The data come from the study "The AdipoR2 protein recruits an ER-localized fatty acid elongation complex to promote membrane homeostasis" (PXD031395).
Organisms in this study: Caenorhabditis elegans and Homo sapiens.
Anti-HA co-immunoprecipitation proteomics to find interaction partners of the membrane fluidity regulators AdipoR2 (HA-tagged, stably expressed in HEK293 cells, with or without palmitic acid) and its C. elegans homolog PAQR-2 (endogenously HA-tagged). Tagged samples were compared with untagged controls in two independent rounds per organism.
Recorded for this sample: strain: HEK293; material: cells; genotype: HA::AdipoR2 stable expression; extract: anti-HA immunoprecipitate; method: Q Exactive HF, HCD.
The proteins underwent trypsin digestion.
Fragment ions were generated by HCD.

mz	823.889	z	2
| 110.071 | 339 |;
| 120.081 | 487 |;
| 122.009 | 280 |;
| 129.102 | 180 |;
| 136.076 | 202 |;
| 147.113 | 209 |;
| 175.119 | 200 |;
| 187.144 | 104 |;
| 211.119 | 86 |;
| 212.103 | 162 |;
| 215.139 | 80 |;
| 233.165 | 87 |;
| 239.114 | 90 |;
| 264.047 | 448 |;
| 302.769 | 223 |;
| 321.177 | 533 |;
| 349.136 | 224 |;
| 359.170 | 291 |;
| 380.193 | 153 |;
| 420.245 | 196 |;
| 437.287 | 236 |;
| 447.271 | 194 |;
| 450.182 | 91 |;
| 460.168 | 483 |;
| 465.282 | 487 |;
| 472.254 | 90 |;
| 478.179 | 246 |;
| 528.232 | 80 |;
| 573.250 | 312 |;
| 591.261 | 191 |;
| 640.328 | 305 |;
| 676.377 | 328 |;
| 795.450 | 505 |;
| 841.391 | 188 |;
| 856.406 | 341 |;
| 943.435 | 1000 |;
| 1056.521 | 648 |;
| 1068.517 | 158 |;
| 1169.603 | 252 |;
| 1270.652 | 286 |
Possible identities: {"GGC(+45.99)ITLISSEGYVSSK": 0.99}
Modifications: methylthio (MMTS) blocking on C3
Molecular formula: C69H115N17O25S2
Calculated monoisotopic mass: 1645.7691 Da
Explained intensity: 56%
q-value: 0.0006
Neutral mass: 1645.763 Da
Order not shown by the fragments: G1-C3, S9-E10, G11-Y12
Assigned peaks:
129.102 y(1)-H2O+
136.076 immonium Y
147.113 y(1)+
187.144 internal IT-CO
215.139 internal IT
264.047 b(3)+
321.177 y(3)+
420.245 y(4)+
450.182 a(5)+
460.168 b(5)-H2O+
478.179 b(5)+
573.250 b(6)-H2O+
591.261 b(6)+
640.328 y(6)+
856.406 y(8)+
943.435 y(9)+
1056.521 y(10)+
1169.603 y(11)+
1270.652 y(12)+